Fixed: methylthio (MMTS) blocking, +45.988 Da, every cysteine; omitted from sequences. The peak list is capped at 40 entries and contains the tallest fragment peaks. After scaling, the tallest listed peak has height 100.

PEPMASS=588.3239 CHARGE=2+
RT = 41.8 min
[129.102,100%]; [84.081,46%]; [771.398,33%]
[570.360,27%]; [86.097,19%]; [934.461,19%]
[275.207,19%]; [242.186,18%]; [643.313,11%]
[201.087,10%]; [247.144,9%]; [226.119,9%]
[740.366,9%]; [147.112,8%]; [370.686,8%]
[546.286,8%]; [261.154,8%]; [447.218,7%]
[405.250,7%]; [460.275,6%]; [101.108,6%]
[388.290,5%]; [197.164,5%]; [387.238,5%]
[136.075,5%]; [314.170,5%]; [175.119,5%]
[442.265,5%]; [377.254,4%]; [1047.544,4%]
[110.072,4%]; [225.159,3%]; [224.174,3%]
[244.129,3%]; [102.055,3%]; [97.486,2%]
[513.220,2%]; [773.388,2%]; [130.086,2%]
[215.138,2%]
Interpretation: KIYPQVGENK, probability 99%
PTMs: none
Precursor mass error: -1.2 ppm
Share of listed intensity explained: 68%
Cleavages seen: 7 of 9
Protein's organism: Saccharomyces cerevisiae
Fragment assignments: immonium K-NH3 at 84.081, immonium L/I at 86.097, a1 at 101.108, immonium E at 102.055, y1-H2O at 129.102, y1-NH3 at 130.086, immonium Y at 136.075, y1 at 147.112, b2-H2O at 224.174, b2-NH3 at 225.159, b2 at 242.186, y2-NH3 at 244.129, y2 at 261.154, a3 at 377.254, b3-H2O at 387.238, b3 at 405.250, y4 at 447.218, y5 at 546.286, y7 at 771.398, y8 at 934.461, y9 at 1047.544

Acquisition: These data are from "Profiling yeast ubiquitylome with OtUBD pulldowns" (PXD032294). The sample was obtained from Saccharomyces cerevisiae. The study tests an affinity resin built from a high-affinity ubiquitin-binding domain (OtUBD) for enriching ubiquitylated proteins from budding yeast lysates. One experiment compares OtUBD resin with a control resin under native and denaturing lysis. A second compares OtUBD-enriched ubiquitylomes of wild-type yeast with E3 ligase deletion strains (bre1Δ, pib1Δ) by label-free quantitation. Sample details: material: whole cell lysate, affinity pulldown eluate; medium: YPD; time: mid-exponential phase. The enzyme used for digestion was trypsin. Run on Q Exactive.